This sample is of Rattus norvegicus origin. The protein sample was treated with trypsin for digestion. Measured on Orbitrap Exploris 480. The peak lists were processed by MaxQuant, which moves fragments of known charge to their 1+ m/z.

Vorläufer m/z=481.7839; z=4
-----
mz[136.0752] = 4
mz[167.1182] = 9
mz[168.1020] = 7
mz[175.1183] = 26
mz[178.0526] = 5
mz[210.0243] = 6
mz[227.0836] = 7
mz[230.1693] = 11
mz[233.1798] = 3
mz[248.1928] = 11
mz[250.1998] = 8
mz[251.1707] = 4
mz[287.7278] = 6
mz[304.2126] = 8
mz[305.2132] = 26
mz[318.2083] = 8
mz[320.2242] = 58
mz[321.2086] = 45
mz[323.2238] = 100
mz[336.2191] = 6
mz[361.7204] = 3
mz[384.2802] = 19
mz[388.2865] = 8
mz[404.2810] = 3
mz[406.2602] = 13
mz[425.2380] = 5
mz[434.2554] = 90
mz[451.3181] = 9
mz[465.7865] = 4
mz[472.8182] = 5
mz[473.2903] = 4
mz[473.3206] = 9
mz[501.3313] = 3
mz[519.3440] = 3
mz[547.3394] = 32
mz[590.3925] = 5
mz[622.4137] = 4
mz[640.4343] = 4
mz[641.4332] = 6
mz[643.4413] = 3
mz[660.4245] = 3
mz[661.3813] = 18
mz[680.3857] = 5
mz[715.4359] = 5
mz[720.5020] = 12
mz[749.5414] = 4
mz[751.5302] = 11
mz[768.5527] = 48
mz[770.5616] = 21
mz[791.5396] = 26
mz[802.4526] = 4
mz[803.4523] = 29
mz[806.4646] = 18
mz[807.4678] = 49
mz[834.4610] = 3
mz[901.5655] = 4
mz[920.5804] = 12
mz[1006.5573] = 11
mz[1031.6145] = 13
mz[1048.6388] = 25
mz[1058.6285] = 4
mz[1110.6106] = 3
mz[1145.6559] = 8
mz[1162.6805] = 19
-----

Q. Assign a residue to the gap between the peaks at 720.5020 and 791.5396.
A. The peaks are 71.0376 apart, matching alanine (A) with residue mass 71.0371.

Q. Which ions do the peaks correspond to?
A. y1 (175.1183), y2^2 (304.2126), tag ion (305.2132), a1 (406.2602), b1 (434.2554), a2 (519.3440), b2 (547.3394), y2-17 (590.3925), b3 (661.3813), y9-18^2 (680.3857), y3 (720.5020), y4 (791.5396), y5 (920.5804), y6-17 (1031.6145), y6 (1048.6388), y7-17 (1145.6559), y7 (1162.6805)

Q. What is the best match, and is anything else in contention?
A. [TMTpro]-EINTNQEALK[TMTpro]R, probability 0.99

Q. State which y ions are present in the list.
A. y1, y2, y3, y4, y5, y6 and y7.

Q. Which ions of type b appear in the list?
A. b1, b2 and b3.